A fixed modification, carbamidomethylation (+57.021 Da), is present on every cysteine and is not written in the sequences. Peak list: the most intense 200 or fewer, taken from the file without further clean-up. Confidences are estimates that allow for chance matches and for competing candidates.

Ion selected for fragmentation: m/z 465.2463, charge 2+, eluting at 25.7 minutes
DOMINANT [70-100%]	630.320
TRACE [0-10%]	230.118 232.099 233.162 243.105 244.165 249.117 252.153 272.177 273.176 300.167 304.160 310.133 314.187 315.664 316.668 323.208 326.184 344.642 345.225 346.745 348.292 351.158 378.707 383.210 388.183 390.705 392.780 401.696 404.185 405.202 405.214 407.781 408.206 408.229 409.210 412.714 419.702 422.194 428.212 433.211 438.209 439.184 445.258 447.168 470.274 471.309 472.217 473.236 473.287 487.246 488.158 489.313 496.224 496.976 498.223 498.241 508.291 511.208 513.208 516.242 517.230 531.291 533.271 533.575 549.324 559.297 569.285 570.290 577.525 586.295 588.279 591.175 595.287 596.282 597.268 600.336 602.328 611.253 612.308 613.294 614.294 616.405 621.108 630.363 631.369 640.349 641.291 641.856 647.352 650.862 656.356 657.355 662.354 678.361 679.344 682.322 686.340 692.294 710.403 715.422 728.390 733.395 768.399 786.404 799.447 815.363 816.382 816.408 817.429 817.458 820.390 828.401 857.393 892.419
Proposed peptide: LWPQTER (0.98)
Modifications: none; Chemical formula: C42H64N12O12; Calculated mass: 928.4767 Da; Matched intensity: 50%; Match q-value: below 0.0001; Protein match: N-acyl-D-glucosamine 2-epimerase (CCNA_03732, A0A0H3CCZ1); Species: Caulobacter vibrioides
What each peak is:
304.160  y2
405.214  y3
533.271  y4
630.320  y5
315.664  y5^2
816.408  y6
300.167  b2
388.183  y3-17
516.242  y4-17
612.308  y5-18
613.294  y5-17
272.177  a2
614.294  y5-17 M+1

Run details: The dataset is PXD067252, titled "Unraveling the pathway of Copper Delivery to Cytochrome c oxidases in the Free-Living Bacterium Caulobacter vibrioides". Species: Caulobacter vibrioides NA1000. The sample: strain: NA1000; material: whole cells. Cleaved with trypsin. MS/MS acquired on timsTOF Pro.